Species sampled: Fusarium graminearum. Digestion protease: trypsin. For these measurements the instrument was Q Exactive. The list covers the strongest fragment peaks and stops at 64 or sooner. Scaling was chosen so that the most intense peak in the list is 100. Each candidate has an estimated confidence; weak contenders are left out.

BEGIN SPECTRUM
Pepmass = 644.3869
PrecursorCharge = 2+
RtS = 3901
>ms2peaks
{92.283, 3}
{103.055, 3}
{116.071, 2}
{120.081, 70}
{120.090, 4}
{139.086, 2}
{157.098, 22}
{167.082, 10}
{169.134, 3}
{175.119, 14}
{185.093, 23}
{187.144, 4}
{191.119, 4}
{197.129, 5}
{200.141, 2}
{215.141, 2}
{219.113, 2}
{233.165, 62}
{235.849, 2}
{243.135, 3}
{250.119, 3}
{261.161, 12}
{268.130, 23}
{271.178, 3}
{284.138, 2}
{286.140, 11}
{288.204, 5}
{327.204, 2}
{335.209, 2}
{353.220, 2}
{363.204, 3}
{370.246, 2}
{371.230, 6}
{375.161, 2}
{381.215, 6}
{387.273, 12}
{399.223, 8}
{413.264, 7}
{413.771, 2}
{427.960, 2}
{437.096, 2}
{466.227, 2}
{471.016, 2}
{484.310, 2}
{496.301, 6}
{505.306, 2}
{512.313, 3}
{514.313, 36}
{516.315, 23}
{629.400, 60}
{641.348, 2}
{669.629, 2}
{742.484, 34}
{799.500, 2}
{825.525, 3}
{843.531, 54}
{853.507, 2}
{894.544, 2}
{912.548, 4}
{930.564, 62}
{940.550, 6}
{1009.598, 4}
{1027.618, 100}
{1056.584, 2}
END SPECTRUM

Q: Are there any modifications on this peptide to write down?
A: No.

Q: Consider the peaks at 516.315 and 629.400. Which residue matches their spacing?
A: The two peaks differ by 113.085; this matches leucine or isoleucine (L/I), residue mass 113.084.

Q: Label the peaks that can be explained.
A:
175.119 y1
288.204 y2
387.273 y3
516.315 y4
629.400 y5
742.484 y6
843.531 y7
930.564 y8
1027.618 y9
514.313 y9(2+)
261.161 b2
271.178 y2-NH3
370.246 y3-NH3
825.525 y7-H2O
413.264 y7-H2O(2+)
912.548 y8-H2O
1009.598 y9-H2O
505.306 y9-H2O(2+)
233.165 a2
157.098 int PS-CO
167.082 int PS-H2O
185.093 int PS
187.144 int TI-CO
197.129 int TI-H2O
215.141 int TI
243.135 int LE
268.130 int PST-H2O
286.140 int PST
399.223 int LPST
512.313 int PSTIL
641.348 int PSTILE
120.081 imm(F)

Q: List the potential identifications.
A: FLPSTILEVIR
Certainty: confident

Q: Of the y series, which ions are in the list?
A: y1, y2, y3, y4, y5, y6, y7, y8 and y9.

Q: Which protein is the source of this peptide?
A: Methyltransferase type 11 domain-containing protein (FUG_LOCUS35077, A0A2H3FJC3, Gibberella zeae), residues 27 to 37.

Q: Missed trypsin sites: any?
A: No site was missed.